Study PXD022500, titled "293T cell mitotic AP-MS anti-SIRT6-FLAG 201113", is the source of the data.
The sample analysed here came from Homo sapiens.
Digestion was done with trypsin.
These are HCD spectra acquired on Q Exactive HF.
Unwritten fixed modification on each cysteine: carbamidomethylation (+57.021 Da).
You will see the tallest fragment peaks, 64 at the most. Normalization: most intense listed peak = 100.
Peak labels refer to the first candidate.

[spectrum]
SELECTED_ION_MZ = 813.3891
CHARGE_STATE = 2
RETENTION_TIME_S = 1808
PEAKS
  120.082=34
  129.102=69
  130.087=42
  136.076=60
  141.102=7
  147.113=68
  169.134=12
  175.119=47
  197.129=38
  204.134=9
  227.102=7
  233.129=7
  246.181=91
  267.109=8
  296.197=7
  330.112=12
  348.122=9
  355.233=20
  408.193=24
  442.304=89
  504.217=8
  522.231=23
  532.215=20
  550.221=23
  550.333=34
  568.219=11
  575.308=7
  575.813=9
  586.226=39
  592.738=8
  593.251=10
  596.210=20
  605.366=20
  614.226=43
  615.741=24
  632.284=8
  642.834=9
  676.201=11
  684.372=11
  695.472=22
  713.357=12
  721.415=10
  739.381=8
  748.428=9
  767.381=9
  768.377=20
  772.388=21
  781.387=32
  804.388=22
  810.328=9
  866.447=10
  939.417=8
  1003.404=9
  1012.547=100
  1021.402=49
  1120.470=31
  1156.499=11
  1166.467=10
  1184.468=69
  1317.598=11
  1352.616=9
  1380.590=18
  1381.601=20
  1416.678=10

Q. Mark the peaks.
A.
1012.547,y8+
246.181,y2+
442.304,y4+
129.102,y1-H2O+
1184.468,b9+
147.113,y1+
136.076,immonium Y
1021.402,b8+
614.226,b5+
130.087,y1-NH3+
586.226,a5+
197.129,int. PV
120.082,immonium F
781.387,parent-CH4SO++
1120.470,b9-CH4SO+
408.193,int. PYF
550.221,b5-CH4SO+
804.388,parent-H2O++
596.210,b5-H2O+
1381.601,b11+ 13C
605.366,y5+
1380.590,b11+
169.134,int. PV-CO
713.357,y11++
330.112,b3-H2O+
1166.467,b9-H2O+
575.813,y9++ 13C
348.122,b3+
1003.404,b8-H2O+
767.381,int. PYFYPV
267.109,int. EH
592.738,b9++
296.197,int. PVV
575.308,y9++

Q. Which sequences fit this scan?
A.
  EAM[Oxidation]EHPYFYPVVK [99%]